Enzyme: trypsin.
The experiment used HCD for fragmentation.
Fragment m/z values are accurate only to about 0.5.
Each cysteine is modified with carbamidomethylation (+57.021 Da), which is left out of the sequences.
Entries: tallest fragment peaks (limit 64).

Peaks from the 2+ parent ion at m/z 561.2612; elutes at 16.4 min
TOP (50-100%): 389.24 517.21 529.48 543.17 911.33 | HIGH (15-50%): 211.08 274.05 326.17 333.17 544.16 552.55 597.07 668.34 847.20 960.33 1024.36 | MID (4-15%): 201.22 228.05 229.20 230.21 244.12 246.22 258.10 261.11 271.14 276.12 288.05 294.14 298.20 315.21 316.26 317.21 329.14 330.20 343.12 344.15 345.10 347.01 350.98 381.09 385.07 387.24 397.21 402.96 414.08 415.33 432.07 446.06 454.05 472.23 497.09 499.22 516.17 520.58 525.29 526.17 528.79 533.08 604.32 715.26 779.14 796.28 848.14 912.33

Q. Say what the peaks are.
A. y2 +M[+15.9949]K = 294.14, y3 +S = 381.09, y5 +SE = 597.07, y6 +A = 668.34, y7 +Q = 796.28, y8 +D = 911.33, y9 +L = 1024.36, b2 +PL = 211.08, b3 +D = 326.17, b4 +Q = 454.05, b5 +A = 525.29, y2-H2O = 276.12, a3 = 298.20, y8 M+1 = 912.33

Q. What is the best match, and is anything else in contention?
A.
1) PLDQASESM[+15.9949]K | firm, 99%

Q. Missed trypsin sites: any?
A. It has none.

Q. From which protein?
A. Uncharacterized oxidoreductase YqkF (yqkF, P54569), residues 208 to 217.

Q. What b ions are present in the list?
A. b2, b3, b4 and b5.